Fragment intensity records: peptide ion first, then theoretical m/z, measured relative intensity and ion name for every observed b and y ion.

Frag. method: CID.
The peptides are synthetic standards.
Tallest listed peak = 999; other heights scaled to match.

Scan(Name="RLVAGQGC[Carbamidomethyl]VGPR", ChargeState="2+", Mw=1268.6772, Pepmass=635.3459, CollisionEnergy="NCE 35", peaks=[(270.192, 166, "b2"), (272.172, 166, "y2"), (313.193, 166, "b6^2"), (323.160, 83, "y6^2"), (329.193, 250, "y3"), (341.703, 83, "b7^2"), (369.261, 333, "b3"), (428.262, 250, "y4"), (440.298, 166, "b4"), (451.219, 83, "y9^2"), (471.253, 83, "b9^2"), (497.319, 333, "b5"), (499.764, 83, "b10^2"), (500.753, 166, "y10^2"), (548.290, 333, "b11^2"), (588.292, 250, "y5"), (645.314, 166, "y6"), (682.399, 250, "b7"), (773.372, 166, "y7"), (830.394, 416, "y8"), (842.430, 416, "b8"), (901.431, 500, "y9"), (941.499, 833, "b9"), (998.520, 833, "b10"), (1000.499, 666, "y10"), (1095.573, 250, "b11"), (1113.583, 999, "y11")])

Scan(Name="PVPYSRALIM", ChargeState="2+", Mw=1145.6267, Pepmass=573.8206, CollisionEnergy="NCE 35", peaks=[(197.128, 140, "b2"), (263.142, 40, "y2"), (376.226, 80, "y3"), (442.753, 70, "b8^2"), (457.245, 20, "b4"), (475.760, 999, "y8^2"), (499.295, 130, "b9^2"), (525.294, 30, "y9^2"), (544.277, 20, "b5"), (690.397, 50, "y6"), (771.415, 10, "b7"), (853.460, 20, "y7"), (884.499, 60, "b8"), (950.513, 649, "y8"), (997.583, 30, "b9")])

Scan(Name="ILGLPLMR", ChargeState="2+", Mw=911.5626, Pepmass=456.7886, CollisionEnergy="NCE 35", peaks=[(227.175, 290, "b2"), (284.197, 90, "b3"), (343.705, 10, "y6^2"), (397.281, 340, "b4"), (400.247, 30, "y7^2"), (516.296, 669, "y4"), (629.380, 20, "y5"), (686.402, 999, "y6"), (799.486, 40, "y7")])

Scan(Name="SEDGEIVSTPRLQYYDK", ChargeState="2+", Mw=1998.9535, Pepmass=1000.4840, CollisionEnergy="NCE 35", peaks=[(332.109, 10, "b3"), (425.203, 120, "y3"), (518.173, 70, "b5"), (541.785, 10, "y8^2"), (586.283, 40, "b11^2"), (588.266, 120, "y4"), (631.257, 80, "b6"), (635.825, 30, "y10^2"), (642.825, 20, "b12^2"), (685.359, 90, "y11^2"), (716.325, 30, "y5"), (730.325, 70, "b7"), (741.901, 220, "y12^2"), (806.422, 50, "y13^2"), (817.357, 60, "b8"), (829.409, 90, "y6"), (834.933, 999, "y14^2"), (869.918, 30, "b15^2"), (892.447, 390, "y15^2"), (918.405, 50, "b9"), (927.431, 50, "b16^2"), (956.968, 90, "y16^2"), (985.510, 30, "y7"), (1082.563, 470, "y8"), (1171.559, 50, "b11"), (1183.611, 230, "y9"), (1270.643, 689, "y10"), (1284.643, 60, "b12"), (1369.711, 430, "y11"), (1412.702, 130, "b13"), (1482.795, 110, "y12"), (1575.765, 100, "b14"), (1738.828, 90, "b15"), (1853.855, 70, "b16")])

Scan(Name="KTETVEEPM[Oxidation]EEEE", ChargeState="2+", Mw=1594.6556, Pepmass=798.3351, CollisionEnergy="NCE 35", peaks=[(277.103, 30, "y2"), (359.193, 20, "b3"), (406.146, 30, "y3"), (460.240, 40, "b4"), (535.188, 30, "y4"), (559.309, 290, "b5"), (595.766, 20, "b10^2"), (660.287, 80, "b11^2"), (682.224, 20, "y5"), (688.351, 450, "b6"), (724.809, 639, "b12^2"), (779.276, 999, "y6"), (817.394, 849, "b7"), (908.319, 310, "y7"), (914.447, 10, "b8"), (1037.362, 280, "y8"), (1061.482, 120, "b9"), (1136.430, 70, "y9"), (1190.525, 130, "b10"), (1237.478, 50, "y10"), (1319.567, 230, "b11"), (1366.520, 20, "y11"), (1448.610, 20, "b12")])

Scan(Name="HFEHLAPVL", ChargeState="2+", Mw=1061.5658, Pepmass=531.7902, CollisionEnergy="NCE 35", peaks=[(231.170, 20, "y2"), (285.135, 30, "b2"), (328.223, 519, "y3"), (332.664, 10, "b5^2"), (368.182, 100, "b6^2"), (399.260, 90, "y4"), (416.709, 220, "b7^2"), (466.243, 909, "b8^2"), (512.344, 20, "y5"), (551.236, 40, "b4"), (664.320, 140, "b5"), (735.357, 999, "b6"), (778.446, 20, "y7"), (925.514, 20, "y8"), (931.478, 30, "b8")])

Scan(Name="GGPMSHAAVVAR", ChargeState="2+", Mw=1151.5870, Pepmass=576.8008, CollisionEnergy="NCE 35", peaks=[(175.119, 40, "y1"), (212.103, 100, "b3"), (246.156, 70, "y2"), (319.639, 30, "b7^2"), (343.143, 20, "b4"), (345.224, 200, "y3"), (355.158, 20, "b8^2"), (362.217, 110, "y7^2"), (405.733, 180, "y8^2"), (430.175, 80, "b5"), (444.293, 190, "y4"), (454.226, 10, "b10^2"), (471.253, 30, "y9^2"), (515.330, 519, "y5"), (519.779, 909, "y10^2"), (548.290, 130, "y11^2"), (567.234, 280, "b6"), (586.367, 679, "y6"), (638.271, 280, "b7"), (709.309, 120, "b8"), (723.426, 999, "y7"), (808.377, 190, "b9"), (810.458, 799, "y8"), (907.445, 120, "b10"), (941.499, 130, "y9"), (978.483, 100, "b11")])

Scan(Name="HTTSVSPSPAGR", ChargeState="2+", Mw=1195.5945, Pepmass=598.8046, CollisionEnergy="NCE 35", peaks=[(175.119, 20, "y1"), (232.140, 20, "y2"), (239.114, 340, "b2"), (340.162, 50, "b3"), (355.677, 10, "b7^2"), (400.230, 80, "y4"), (427.194, 60, "b4"), (429.227, 20, "y9^2"), (447.719, 10, "b9^2"), (483.238, 30, "b10^2"), (487.262, 20, "y5"), (511.749, 40, "b11^2"), (526.262, 240, "b5"), (530.275, 80, "y11^2"), (584.315, 669, "y6"), (613.294, 110, "b6"), (671.347, 789, "y7"), (710.347, 30, "b7"), (770.416, 170, "y8"), (797.379, 40, "b8"), (857.448, 380, "y9"), (958.495, 999, "y10"), (965.469, 10, "b10"), (1022.490, 30, "b11"), (1059.543, 270, "y11")])